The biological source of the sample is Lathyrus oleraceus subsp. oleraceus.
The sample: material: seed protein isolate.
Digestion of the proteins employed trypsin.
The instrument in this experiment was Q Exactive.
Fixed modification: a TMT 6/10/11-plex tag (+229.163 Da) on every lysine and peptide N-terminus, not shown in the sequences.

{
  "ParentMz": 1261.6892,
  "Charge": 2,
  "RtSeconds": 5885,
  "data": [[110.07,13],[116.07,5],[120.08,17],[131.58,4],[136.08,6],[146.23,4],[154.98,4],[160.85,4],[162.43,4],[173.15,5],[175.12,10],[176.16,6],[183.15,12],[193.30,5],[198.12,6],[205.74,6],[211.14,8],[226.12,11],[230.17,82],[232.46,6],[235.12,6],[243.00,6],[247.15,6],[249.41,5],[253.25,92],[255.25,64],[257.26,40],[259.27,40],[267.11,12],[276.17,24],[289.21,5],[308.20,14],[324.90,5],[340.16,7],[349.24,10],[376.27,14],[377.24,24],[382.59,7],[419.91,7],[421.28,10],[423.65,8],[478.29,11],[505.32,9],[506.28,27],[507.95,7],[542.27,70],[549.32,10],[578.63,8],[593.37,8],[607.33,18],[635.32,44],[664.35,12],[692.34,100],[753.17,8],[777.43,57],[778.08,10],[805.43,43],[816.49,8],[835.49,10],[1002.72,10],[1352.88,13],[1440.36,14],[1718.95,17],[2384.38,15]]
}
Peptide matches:
1. FEEGLPPILTALELLDHETR (confidence 0.90)
Theoretical neutral mass: 2521.3631 Da; Error: +0.3 ppm; Intensity explained: 52%; Bond coverage: 8 of 19; Protein's organism: Pisum sativum; Precursor neutral mass: 2521.364 Da
Ions assigned:
- b4, 692.34
- cleaved tag, 230.17
- y4, 542.27
- a5, 777.43
- b3, 635.32
- b5, 805.43
- b2, 506.28
- b1, 377.24
- y2, 276.17
- a3, 607.33
- imm F, 120.08
- int(LPP), 308.20
- imm H, 110.07
- a4, 664.35
- a2, 478.29
- int(LPPI), 421.28
- y1, 175.12
- a1, 349.24
- int(PPILTA), 593.37